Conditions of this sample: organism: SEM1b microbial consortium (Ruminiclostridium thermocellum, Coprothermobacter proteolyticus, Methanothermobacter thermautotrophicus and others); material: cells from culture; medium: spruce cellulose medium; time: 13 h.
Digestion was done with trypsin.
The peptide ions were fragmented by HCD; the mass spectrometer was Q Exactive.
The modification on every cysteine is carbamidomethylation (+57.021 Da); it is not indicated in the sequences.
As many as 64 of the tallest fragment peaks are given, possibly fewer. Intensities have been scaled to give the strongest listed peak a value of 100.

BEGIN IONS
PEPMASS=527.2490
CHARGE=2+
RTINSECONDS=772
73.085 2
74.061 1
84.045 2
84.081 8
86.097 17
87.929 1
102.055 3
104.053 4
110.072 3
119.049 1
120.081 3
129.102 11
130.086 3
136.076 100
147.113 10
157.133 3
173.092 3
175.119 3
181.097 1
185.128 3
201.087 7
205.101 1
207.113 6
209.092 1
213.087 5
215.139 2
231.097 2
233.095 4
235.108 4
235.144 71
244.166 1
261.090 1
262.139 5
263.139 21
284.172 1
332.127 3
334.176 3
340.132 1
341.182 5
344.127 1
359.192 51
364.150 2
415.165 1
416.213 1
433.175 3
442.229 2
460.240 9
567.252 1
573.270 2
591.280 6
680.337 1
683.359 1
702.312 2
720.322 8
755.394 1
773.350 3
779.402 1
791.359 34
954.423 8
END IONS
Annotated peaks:
y1+ +K: 147.113
y2+ +D: 262.139
y3+ +P: 359.192
y4+ +T: 460.240
y5+ +M: 591.280
y6+ +E: 720.322
y7+ +A: 791.359
y8+ +Y: 954.423
b2+ +VY: 263.139
b3+ +A: 334.176
y1-H2O+: 129.102
y1-NH3+: 130.086
y3-H2O+: 341.182
y4-H2O+: 442.229
y5-H2O+: 573.270
y6-H2O+: 702.312
y7-H2O+: 773.350
a2+: 235.144
AE-CO internal: 173.092
AE internal: 201.087
MT-CO internal: 205.101
YA-CO internal: 207.113
PD internal: 213.087
MT internal: 233.095
YA internal: 235.108
EM internal: 261.090
AEM internal: 332.127
YAE internal: 364.150
AEMT internal: 433.175
immonium T: 74.061
immonium E-H2O: 84.045
immonium K-NH3: 84.081
immonium E: 102.055
immonium M: 104.053
immonium Y: 136.076
Best candidate: VYAEMTPDK
Match confidence: 99%
Mods: none | Monoisotopic mass: 1052.4848 Da | Error: -1.3 ppm | Matched intensity: 88% | Bonds covered: 8 of 8 | Measured neutral mass: 1052.483 Da